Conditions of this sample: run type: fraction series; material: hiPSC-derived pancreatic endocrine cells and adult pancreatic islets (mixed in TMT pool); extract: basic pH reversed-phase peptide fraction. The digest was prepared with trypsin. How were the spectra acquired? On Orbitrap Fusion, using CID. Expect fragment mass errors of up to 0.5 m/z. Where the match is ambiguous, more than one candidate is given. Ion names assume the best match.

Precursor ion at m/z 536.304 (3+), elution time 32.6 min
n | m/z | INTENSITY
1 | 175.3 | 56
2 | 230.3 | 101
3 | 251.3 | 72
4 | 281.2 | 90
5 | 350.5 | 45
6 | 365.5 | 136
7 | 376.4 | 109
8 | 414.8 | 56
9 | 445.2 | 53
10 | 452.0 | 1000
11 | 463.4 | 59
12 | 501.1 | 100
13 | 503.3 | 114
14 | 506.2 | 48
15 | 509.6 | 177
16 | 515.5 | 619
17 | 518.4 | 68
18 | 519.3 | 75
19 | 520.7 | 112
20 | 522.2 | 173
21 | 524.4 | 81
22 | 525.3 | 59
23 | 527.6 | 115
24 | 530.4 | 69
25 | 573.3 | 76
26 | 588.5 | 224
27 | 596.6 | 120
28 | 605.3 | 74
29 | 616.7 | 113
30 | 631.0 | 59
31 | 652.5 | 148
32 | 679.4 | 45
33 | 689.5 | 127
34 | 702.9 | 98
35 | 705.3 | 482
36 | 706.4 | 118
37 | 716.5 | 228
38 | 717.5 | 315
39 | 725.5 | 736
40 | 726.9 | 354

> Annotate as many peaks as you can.
175.3 (y(1)), 452.0 (y(5)^2), 509.6 (y(6)^2), 596.6 (y(8)^2), 503.3 (b(2)), 705.3 (b(4)), 588.5 (b(6)^2), 652.5 (b(7)^2), 530.4 (prec-H2O^3), 706.4 (b(4) M+1)

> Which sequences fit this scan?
{"[TMT6plex]-WSSDLK[TMT6plex]QER": 0.99}

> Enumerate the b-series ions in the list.
b2, b4, b6 and b7.

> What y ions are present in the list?
y1, y5, y6 and y8.

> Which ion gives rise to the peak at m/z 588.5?
For m/z 588.5, the assignment is b(6)^2: the first 6 residues (WSSDLK), charge 2+.

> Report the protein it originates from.
PHD finger protein 21A (PHF21A, Q96BD5), residues 572 to 580.